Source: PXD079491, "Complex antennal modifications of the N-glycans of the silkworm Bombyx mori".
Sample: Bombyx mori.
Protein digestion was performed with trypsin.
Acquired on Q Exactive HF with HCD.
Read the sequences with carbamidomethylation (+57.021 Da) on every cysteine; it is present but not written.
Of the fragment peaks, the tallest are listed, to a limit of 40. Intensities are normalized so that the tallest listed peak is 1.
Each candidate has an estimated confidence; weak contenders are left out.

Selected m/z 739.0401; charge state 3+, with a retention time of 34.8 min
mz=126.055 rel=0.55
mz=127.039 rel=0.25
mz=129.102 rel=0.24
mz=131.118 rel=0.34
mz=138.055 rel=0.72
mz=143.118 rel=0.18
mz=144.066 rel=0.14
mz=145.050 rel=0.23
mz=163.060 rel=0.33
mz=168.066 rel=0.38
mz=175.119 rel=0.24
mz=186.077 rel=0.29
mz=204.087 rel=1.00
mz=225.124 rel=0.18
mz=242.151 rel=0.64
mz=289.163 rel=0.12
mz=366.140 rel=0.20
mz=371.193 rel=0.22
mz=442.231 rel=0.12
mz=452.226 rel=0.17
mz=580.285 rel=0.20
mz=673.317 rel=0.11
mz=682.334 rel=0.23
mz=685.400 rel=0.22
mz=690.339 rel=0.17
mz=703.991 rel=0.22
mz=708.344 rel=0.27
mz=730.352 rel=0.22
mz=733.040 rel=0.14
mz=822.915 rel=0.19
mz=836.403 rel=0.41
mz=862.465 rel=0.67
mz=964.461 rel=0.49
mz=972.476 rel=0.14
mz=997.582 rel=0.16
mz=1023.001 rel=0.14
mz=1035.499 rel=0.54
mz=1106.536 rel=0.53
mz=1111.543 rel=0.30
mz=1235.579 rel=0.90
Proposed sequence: GLTGNQNEESSTPSKPKPTSR (90%)
Chemical formula: C90H151N29O36 | Intensity explained: 13% | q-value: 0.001 | Neutral mass: 2214.098 Da
Ion assignments: 143.118 = a2, 175.119 = y1, 682.334 = y19 3+, 685.400 = y6, 733.040 = precursor-H2O 3+, 822.915 = y15 2+, 972.476 = y18 2+, 997.582 = y9, 1023.001 = y19 2+